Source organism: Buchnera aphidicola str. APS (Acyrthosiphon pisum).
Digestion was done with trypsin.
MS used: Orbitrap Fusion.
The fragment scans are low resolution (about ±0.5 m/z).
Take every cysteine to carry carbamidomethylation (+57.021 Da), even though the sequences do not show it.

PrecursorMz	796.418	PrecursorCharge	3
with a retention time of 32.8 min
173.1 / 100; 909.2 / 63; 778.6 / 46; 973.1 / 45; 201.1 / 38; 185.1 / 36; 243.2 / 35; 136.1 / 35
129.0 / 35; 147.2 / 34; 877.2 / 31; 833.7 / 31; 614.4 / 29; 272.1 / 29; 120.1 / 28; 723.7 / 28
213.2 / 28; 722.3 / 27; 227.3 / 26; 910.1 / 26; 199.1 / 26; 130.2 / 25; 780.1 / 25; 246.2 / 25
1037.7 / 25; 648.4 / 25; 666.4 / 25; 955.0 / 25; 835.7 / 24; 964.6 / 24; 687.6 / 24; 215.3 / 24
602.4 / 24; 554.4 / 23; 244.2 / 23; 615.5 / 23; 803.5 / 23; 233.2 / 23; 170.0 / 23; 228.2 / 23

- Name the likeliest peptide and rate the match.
    SINQQFNLM[Oxidation]LNTHIDKVEVK	confident

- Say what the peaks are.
  147.2 y1 +K, 246.2 y2 +V, 602.4 y5 +KVE, 648.4 y11²⁺, 722.3 y12²⁺ +M[Oxidation], 778.6 y13²⁺ +L, 835.7 y14²⁺ +N, 909.2 y15²⁺ +F, 973.1 y16²⁺ +Q, 201.1 b2 +SI, 129.0 y1-H2O, 554.4 b5-NH3, 173.1 a2, 120.1 immonium F